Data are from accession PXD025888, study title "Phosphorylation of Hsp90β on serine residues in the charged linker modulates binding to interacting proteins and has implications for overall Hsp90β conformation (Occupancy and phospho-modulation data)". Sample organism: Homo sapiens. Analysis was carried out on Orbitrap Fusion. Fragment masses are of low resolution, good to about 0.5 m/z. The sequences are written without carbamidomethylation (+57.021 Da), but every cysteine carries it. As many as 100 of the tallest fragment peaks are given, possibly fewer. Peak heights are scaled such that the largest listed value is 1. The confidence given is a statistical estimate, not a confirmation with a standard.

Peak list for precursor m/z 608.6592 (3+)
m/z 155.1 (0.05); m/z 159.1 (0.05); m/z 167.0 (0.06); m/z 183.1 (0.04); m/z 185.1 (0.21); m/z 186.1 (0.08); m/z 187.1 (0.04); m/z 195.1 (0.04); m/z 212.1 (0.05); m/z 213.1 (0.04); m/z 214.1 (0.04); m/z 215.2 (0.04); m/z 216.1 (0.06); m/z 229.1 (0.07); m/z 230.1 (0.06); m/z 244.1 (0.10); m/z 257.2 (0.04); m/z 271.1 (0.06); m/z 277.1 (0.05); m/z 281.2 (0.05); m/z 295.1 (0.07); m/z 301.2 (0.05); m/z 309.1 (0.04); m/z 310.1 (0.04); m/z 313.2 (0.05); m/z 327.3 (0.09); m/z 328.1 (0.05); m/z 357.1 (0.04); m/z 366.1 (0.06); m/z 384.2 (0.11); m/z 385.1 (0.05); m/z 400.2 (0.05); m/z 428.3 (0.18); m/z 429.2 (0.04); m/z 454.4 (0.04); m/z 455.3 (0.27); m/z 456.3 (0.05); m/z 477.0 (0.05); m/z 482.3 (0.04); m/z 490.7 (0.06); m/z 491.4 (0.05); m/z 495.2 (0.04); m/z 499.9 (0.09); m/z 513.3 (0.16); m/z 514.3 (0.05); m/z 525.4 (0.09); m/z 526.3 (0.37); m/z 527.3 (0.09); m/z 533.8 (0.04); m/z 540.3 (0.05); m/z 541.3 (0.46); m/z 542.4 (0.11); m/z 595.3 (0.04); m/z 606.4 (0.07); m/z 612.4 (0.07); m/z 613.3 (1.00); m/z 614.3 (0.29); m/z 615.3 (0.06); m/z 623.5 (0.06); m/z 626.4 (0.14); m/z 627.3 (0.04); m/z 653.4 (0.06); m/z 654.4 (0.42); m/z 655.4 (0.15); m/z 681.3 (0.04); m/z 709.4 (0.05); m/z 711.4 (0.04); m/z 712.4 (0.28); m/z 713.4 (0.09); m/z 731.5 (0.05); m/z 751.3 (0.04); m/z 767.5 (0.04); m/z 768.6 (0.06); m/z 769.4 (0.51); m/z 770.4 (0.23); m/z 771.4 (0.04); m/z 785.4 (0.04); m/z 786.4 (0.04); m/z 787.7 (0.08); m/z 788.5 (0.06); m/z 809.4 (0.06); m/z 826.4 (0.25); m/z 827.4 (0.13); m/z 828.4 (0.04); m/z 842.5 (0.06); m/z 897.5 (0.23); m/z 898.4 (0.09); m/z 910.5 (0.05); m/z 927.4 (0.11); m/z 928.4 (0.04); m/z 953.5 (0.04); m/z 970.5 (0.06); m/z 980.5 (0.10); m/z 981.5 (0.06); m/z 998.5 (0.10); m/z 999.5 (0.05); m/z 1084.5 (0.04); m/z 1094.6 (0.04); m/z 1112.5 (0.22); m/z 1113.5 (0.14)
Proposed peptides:
  R(+10)NFILDQTNVSAAAQR(+10) (very high, 99%)
Chemical formula: C64[13C]12H126N18[15N]8O25; Calculated monoisotopic mass: 1822.9553 Da; Intensity explained: 69%; Cleavages seen: 14 of 15; From protein: Heterogeneous nuclear ribonucleoprotein U (HNRNPU, Q00839); Position in protein: 575-590; Neutral mass: 1822.956 Da; Order not fixed by the main ion series: R1-N2
Annotated peaks: y1 at 185.1 | b2 at 281.2 | y2-18 at 295.1 | y2 at 313.2 | y3 at 384.2 | a3 at 400.2 | b3 at 428.3 | b3+i at 429.2 | y4 at 455.3 | y4+i at 456.3 | b8(2+) at 499.9 | a4 at 513.3 | y5 at 526.3 | y5+i at 527.3 | b4 at 541.3 | b4+i at 542.4 | y6-18 at 595.3 | y6 at 613.3 | y6+i at 614.3 | a5 at 626.4 | b5 at 654.4 | b5+i at 655.4 | y7 at 712.4 | y7+i at 713.4 | b6 at 769.4 | b6+i at 770.4 | y8 at 826.4 | y8+i at 827.4 | b7 at 897.5 | b7+i at 898.4 | y9 at 927.4 | y9+i at 928.4 | b8-18 at 980.5 | b8 at 998.5 | b8+i at 999.5 | b9-18 at 1094.6 | b9 at 1112.5 | b9+i at 1113.5